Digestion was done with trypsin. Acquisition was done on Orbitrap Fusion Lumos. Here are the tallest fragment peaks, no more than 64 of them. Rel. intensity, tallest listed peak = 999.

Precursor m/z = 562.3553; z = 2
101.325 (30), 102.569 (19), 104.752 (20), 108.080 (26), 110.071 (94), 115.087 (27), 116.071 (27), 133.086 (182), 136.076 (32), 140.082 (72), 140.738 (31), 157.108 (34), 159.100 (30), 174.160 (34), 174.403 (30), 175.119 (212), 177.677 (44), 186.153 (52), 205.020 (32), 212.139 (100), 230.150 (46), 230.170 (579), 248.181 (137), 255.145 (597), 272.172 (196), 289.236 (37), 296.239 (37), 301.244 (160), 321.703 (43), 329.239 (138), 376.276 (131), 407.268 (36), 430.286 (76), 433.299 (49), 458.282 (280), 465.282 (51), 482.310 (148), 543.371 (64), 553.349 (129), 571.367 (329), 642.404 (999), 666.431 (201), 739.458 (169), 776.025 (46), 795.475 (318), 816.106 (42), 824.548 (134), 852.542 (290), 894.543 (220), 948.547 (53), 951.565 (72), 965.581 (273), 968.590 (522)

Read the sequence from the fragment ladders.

Precursor m/z 562.3553 at 2+ works out to 1122.696 Da neutral mass.

y series read C-terminus first; origin at water plus a proton (19.018):
y1 175.119: +156.101 = R
y2 272.172: +97.053 = P
y4 482.310: +210.138 = a gap that fits L/I + P (order open)
y5 553.349: +71.039 = A
y6 666.431: +113.082 = L/I
y7 795.475: +129.044 = E
Step from the final y ion to the whole peptide (MH+): 328.23 = V with the terminal +229.16

b series, N-terminal end first, starting from the mass of a proton (1.007):
b1 329.239: +328.232 = V with the terminal +229.16
b2 458.282: +129.043 = E
b3 571.367: +113.085 = L/I
b4 642.404: +71.037 = A
b5 739.458: +97.054 = P
b6 852.542: +113.084 = L/I
Step from the last b ion to MH+ less water: 253.15 = a gap that fits P + R (order open)

The sequence assigned to this spectrum is (+229.16)-VELAPLPR, and its computed mass is 1122.696 Da. The steps do not tell L from I, so the letters chosen there are not shown by the ladders.

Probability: 0.99
Peaks accounted for: y1-H2O 157.108, y1 175.119, cleaved tag 230.170, y2-NH3 255.145, y2 272.172, a1 301.244, b1 329.239, a2 430.286, b2 458.282, y4-NH3 465.282, y4 482.310, a3 543.371, y5 553.349, b3 571.367, b4 642.404, y6 666.431, b5 739.458, y7 795.475, a6 824.548, b6 852.542